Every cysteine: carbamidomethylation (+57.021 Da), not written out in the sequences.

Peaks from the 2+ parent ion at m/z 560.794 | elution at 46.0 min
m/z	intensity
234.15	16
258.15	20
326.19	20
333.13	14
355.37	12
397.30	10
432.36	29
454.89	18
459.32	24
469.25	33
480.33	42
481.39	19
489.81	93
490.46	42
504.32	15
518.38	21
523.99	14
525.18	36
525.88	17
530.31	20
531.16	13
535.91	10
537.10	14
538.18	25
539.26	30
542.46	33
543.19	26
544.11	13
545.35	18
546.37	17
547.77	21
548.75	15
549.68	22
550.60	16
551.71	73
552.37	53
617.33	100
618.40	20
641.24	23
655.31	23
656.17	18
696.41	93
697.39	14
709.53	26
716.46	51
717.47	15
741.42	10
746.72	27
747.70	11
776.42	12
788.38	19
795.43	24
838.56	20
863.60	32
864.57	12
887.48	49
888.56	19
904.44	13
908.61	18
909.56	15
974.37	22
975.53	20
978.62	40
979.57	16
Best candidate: AADFVHFVSK [99%]
Modified residues: none; Chemical formula: C53H77N13O14; Cleavages seen: 9 of 9; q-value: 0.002; Source protein: Mitofusin FZO1 (FZO1, P38297); Residues: 400-409; Taxon: Saccharomyces cerevisiae; Residues whose order the peaks leave open: none
Interpreted peaks: 234.15 -> y2, 258.15 -> b3, 333.13 -> y3, 432.36 -> y7(2+), 480.33 -> y4, 489.81 -> y8(2+), 504.32 -> b5, 525.18 -> y9(2+), 551.71 -> precursor-H2O(2+), 617.33 -> y5, 618.40 -> y5 M+1, 641.24 -> b6, 716.46 -> y6, 717.47 -> y6 M+1, 788.38 -> b7, 863.60 -> y7, 864.57 -> y7 M+1, 887.48 -> b8, 888.56 -> b8 M+1, 974.37 -> b9, 978.62 -> y8, 979.57 -> y8 M+1

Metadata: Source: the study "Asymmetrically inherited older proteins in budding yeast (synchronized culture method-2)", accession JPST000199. The sample was sourced from Saccharomyces cerevisiae. The sample: run type: fraction series; material: mother cells; time: one synchronized cell cycle from virgin G1 cells; fraction: 16. The digesting enzyme was trypsin. The instrument used was LTQ Orbitrap. Fragments were measured at unit resolution, so match them within 0.5 m/z.